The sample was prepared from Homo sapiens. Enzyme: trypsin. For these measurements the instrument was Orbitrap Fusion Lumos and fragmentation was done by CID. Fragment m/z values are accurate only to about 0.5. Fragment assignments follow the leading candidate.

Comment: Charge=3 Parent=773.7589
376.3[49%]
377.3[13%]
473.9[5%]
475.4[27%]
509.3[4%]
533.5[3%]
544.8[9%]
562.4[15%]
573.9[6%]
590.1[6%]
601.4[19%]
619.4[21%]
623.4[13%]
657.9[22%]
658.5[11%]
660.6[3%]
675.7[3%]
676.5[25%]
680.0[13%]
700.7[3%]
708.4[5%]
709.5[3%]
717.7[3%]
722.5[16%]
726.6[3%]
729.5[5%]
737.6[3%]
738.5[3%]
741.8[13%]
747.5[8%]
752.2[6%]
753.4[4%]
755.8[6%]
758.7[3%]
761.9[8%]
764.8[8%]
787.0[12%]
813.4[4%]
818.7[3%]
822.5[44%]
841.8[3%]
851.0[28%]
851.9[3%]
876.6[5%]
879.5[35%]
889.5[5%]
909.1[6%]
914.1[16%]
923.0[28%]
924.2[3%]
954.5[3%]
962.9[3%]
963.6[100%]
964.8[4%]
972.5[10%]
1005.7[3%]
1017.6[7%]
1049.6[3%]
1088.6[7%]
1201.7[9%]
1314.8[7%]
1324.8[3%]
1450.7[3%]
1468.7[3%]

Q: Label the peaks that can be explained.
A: 376.3 -> y1+ +K(tmt); 475.4 -> y2+ +V; 562.4 -> y3+ +S; 619.4 -> y4+ +G; 676.5 -> y5+ +G; 747.5 -> y6+ +A; 876.6 -> y7+ +E; 1005.7 -> y8+ +E; 889.5 -> b7+; 1017.6 -> b9+ +GA; 1088.6 -> b10+ +A; 544.8 -> b10++; 1201.7 -> b11+ +L; 1314.8 -> b12+ +L; 657.9 -> b12++; 722.5 -> b13++ +E; 787.0 -> b14++ +E; 822.5 -> b15++ +A; 851.0 -> b16++ +G; 879.5 -> b17++ +G; 923.0 -> b18++ +S; 729.5 -> y6-H2O+; 813.4 -> b15-H2O++; 914.1 -> b18-H2O++; 601.4 -> b11++ or y4-H2O+; 972.5 -> b19++ or y19++

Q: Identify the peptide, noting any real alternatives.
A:
#1 (tmt)-FPGEGTAGAALLEEAGGSVK(tmt) (99%)